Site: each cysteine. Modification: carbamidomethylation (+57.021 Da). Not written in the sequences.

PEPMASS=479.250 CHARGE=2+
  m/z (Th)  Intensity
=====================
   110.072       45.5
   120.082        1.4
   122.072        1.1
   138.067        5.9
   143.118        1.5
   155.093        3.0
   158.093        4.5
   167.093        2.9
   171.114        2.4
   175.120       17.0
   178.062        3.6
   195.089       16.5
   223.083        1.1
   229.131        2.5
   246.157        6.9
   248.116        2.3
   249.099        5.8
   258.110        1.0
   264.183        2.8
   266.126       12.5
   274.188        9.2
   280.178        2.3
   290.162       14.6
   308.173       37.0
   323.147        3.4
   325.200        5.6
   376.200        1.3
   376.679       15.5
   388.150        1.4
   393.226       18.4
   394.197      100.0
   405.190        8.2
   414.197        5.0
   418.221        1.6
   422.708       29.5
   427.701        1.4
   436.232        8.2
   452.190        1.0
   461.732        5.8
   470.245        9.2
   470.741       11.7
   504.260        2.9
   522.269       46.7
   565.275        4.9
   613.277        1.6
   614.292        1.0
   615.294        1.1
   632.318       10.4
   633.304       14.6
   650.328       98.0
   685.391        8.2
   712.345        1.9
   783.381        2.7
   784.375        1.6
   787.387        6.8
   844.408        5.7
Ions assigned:
175.120	y1 +R
246.157	y2 +A
393.226	y3 +F
522.269	y4 +E
650.328	y5 +Q
787.387	y6 +H
394.197	y6²⁺
844.408	y7 +G
422.708	y7²⁺
171.114	b2 +LG
308.173	b3 +H
436.232	b4 +Q
565.275	b5 +E
712.345	b6 +F
783.381	b7 +A
158.093	y1-NH3
229.131	y2-NH3
376.200	y3-NH3
504.260	y4-H2O
632.318	y5-H2O
633.304	y5-NH3
414.197	y7-NH3²⁺
290.162	b3-H2O
418.221	b4-H2O
143.118	a2
280.178	a3
470.245	prec-H2O²⁺
470.741	prec-NH3²⁺
167.093	internal GH-CO
195.089	internal GH
258.110	internal QE
266.126	internal HQ
323.147	internal GHQ
452.190	internal GHQE
110.072	imm(H)
120.082	imm(F)
Call: LGHQEFAR
Assignment confidence: 99%
Modified residues: none
Molecular formula: C42H64N14O12
Observed mass: 956.485 Da
Stretches of unproven order: none

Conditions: The specimen is from Homo sapiens. Fragmented using HCD.